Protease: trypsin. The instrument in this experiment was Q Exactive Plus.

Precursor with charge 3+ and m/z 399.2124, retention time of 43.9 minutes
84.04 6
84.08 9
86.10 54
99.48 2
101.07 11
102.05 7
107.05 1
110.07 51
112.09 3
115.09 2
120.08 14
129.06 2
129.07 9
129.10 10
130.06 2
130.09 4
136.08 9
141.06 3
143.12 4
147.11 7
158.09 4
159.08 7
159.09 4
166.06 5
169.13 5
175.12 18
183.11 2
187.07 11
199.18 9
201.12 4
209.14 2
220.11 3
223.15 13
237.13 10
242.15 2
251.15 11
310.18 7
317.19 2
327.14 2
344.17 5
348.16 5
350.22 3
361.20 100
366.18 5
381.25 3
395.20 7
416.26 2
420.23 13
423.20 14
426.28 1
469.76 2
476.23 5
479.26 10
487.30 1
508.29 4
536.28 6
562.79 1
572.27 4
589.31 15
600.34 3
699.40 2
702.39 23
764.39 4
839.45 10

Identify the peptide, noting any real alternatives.
AGEVHILDWR
Match probability: 0.99
Next best: none close

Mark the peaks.
imm. E-H2O 84.04, imm. L/I 86.10, a2 101.07, imm. E 102.05, imm. H 110.07, imm. R-NH3 112.09, b2 129.07, y1-NH3 158.09, internal-GE-CO 159.08, imm. W 159.09, y1 175.12, internal-GE 187.07, internal-VH-CO 209.14, internal-HI-CO 223.15, internal-VH 237.13, internal-HI 251.15, y2-NH3 344.17, internal-EVH-H2O 348.16, internal-VHI 350.22, y2 361.20, internal-EVH 366.18, y6²⁺ 420.23, internal-GEVH 423.20, y7²⁺ 469.76, y3 476.23, internal-EVHI 479.26, y9²⁺ 562.79, y4 589.31, y5 702.39, y6 839.45

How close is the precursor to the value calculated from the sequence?
m/z (calc) = 399.2121; error = +0.7 ppm.

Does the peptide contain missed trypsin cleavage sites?
Missed sites: 0.

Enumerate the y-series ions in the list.
y1, y2, y3, y4, y5, y6, y7 and y9.